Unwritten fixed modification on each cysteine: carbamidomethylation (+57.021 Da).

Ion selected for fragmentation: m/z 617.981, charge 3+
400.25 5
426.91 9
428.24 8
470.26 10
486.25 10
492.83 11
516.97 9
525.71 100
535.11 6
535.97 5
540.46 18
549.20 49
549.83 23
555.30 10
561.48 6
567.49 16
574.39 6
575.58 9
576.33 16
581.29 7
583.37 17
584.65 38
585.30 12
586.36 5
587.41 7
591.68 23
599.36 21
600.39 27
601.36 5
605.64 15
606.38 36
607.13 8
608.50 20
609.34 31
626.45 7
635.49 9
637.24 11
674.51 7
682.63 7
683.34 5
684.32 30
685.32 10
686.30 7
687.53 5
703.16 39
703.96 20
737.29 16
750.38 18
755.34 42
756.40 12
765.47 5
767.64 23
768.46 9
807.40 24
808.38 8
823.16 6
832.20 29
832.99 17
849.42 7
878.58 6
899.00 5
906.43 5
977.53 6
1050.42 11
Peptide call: ALREESPSNLATLCYK
Estimated probability: 0.99
Modified residues: only the fixed ones
Elemental formula: C79H130N22O27S
Monoisotopic mass: 1850.9196 Da
Bonds covered: 5 of 15
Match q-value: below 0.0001
Observed mass: 1850.921 Da
Order not shown by the fragments: A1-E5, S6-N9, L13-K16
Annotation:
- b10²⁺, 549.20
- y6, 755.34
- b11²⁺, 584.65
- y5, 684.32
- b5, 599.36
- b10-H2O²⁺, 540.46
- y4, 583.37
- y6-H2O, 737.29
- b9²⁺, 492.83
- y5 M+1, 685.32
- y3 or b4, 470.26
- b12²⁺, 635.49
- b8-H2O²⁺, 426.91
- b5-H2O, 581.29
- b7-H2O, 765.47

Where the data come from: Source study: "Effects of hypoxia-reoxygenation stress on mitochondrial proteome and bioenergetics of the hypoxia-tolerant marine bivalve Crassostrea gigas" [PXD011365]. Material from Magallana gigas was analysed. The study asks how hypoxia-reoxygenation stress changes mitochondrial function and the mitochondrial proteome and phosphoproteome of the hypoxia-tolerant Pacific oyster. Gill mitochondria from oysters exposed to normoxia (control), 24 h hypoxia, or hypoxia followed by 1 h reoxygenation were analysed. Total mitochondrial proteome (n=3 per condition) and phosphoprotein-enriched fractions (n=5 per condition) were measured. Sample conditions: material: gill mitochondria; extract: phosphoprotein-enriched mitochondrial proteins. Proteolysis: trypsin. Fragments were measured at unit resolution, so match them within 0.5 m/z.